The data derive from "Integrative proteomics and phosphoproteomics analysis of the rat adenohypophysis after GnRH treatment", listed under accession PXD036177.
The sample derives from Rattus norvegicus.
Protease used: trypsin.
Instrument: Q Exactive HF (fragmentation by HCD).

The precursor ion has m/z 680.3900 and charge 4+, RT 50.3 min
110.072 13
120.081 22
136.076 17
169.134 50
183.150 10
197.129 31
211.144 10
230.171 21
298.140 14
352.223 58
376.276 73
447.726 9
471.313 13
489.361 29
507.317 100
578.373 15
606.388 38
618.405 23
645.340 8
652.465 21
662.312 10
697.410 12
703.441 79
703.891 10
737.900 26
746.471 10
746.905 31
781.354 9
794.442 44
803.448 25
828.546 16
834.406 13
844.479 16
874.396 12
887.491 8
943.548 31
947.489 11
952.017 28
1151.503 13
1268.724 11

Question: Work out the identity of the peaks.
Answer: 507.317 y2; 703.441 y4; 376.276 y1; 352.223 y4^2+; 169.134 int VP-CO; 794.442 b12-H2O^2+; 606.388 y3; 746.905 b11^2+; 197.129 int VP; 943.548 b6; 952.017 b15^2+; 737.900 b11-H2O^2+; 803.448 b12^2+; 120.081 imm(F); 230.171 cleaved tag; 844.479 b5; 298.140 int PAE; 471.313 b2; 110.072 imm(H); 697.410 b4; 1268.724 b9; 183.150 int LP-CO; 211.144 int LP; 887.491 b14^2+

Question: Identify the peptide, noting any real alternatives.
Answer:
1) [TMT6plex]-QLPEFVPLDHSIPAEIPVMK[TMT6plex], probability 99%

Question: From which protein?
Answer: Mitochondrial ribosomal protein S30 (Mrps30, A0A8I6AUY4), residues 238 to 257.

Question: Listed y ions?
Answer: y1, y2, y3 and y4.

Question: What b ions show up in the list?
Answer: b2, b4, b5, b6, b9, b11, b12, b14 and b15.